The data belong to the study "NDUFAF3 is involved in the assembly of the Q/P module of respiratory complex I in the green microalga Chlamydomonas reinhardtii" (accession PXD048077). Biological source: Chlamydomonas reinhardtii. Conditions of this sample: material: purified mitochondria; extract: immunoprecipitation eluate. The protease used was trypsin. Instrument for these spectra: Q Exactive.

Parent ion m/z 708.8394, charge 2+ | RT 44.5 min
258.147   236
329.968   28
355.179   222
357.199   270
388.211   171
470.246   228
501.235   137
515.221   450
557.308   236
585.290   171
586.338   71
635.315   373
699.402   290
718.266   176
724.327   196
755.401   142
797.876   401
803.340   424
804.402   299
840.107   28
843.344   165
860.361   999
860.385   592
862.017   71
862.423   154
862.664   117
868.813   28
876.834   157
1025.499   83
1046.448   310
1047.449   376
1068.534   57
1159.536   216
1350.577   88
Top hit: SGLLWGMSDSAHR
Reliability: 90%
Modified residues: none; Theoretical neutral mass: 1415.6616 Da; Protein: NADH:ubiquinone oxidoreductase 20,9 kD-like subunit (CHLRE_06g267200v5, Q6UP28)
Peaks accounted for:
y8: 860.361
y9-NH3^2: 515.221
y7: 803.340
y9 M+1: 1047.449
y9: 1046.448
b3: 258.147
b5: 557.308
y4: 470.246
y10: 1159.536
y8-NH3: 843.344